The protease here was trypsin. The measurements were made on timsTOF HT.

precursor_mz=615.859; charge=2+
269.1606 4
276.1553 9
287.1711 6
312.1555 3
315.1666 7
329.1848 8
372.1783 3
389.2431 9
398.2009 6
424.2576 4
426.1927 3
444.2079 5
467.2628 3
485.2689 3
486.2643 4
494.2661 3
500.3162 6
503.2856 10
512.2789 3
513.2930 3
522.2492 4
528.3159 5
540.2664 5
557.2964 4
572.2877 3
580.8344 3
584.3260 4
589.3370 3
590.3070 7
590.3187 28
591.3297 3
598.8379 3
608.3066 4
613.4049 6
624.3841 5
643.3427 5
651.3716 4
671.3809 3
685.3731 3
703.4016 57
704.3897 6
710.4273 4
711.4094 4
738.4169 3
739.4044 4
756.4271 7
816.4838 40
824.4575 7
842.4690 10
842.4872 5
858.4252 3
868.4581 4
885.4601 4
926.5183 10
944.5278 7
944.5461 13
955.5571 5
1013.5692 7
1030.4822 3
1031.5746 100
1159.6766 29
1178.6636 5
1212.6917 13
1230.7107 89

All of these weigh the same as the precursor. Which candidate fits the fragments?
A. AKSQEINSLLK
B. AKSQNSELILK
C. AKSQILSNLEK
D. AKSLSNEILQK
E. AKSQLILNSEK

C (AKSQILSNLEK).

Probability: 99%
Annotated peaks: 276.1553 is y2; 389.2431 is y3; 503.2856 is y4; 590.3187 is y5; 703.4016 is y6; 816.4838 is y7; 944.5461 is y8; 1031.5746 is y9; 1159.6766 is y10; 287.1711 is b3; 528.3159 is b5; 842.4690 is b8; 955.5571 is b9; 485.2689 is y4-H2O; 486.2643 is y4-NH3; 926.5183 is y8-H2O; 1013.5692 is y9-H2O; 269.1606 is b3-H2O; 398.2009 is b4-NH3; 710.4273 is b7-H2O; 711.4094 is b7-NH3; 824.4575 is b8-H2O; 1230.7107 is p; 315.1666 is int(LSN); 329.1848 is int(SQI); 444.2079 is int(SNLE)